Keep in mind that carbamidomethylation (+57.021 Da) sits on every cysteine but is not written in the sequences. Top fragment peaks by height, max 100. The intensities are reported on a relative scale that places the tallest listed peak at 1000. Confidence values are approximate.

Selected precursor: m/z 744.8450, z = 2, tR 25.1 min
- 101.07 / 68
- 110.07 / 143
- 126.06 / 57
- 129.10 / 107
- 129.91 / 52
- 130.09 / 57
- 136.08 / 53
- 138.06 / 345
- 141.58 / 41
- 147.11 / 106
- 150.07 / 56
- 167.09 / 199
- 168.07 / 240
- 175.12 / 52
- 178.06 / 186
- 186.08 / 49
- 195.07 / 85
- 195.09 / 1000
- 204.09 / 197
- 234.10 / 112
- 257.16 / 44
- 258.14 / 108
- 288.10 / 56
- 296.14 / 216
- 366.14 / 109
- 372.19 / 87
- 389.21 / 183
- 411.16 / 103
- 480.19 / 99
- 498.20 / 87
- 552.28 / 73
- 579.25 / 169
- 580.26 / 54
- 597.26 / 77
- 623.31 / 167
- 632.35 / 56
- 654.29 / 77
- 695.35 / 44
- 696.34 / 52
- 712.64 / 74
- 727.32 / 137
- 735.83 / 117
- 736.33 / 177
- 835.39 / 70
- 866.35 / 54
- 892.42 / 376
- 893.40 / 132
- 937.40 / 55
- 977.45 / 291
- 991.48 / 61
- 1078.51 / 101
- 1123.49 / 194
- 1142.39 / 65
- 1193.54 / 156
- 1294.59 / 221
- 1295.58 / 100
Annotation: y1 +K = 147.11, y3 +NQ = 389.21, y4 +Y = 552.28, y5 +A = 623.31, y7 +PD = 835.39, y8 +G = 892.42, y9 +V = 991.48, y10 +S = 1078.51, y11 +D = 1193.54, y12 +T = 1294.59, b2 +GH = 195.09, b3 +T = 296.14, b4 +D = 411.16, b5 +S = 498.20, b6 +V = 597.26, b7 +G = 654.29, b9 +PD = 866.35, b10 +A = 937.40, y1-H2O = 129.10, y1-NH3 = 130.09, y2-H2O = 257.16, y2-NH3 = 258.14, y3-NH3 = 372.19, b5-H2O = 480.19, b6-H2O = 579.25, a2 = 167.09, parent-H2O²⁺ = 735.83, parent-NH3²⁺ = 736.33, immonium Q = 101.07, immonium H = 110.07, immonium Y = 136.08
Possible sequences:
1) GHTDSVGPDAYNQK (prob. 99%)
Mods: none | Chemical formula: C62H93N19O24 | Matched intensity: 62% | Cleavages seen: 10 of 13 | Precursor neutral mass: 1487.675 Da | Order taken from the database: G1-H2, P8-D9, N12-Q13

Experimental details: The digesting enzyme was trypsin. Measured on Q Exactive (HCD).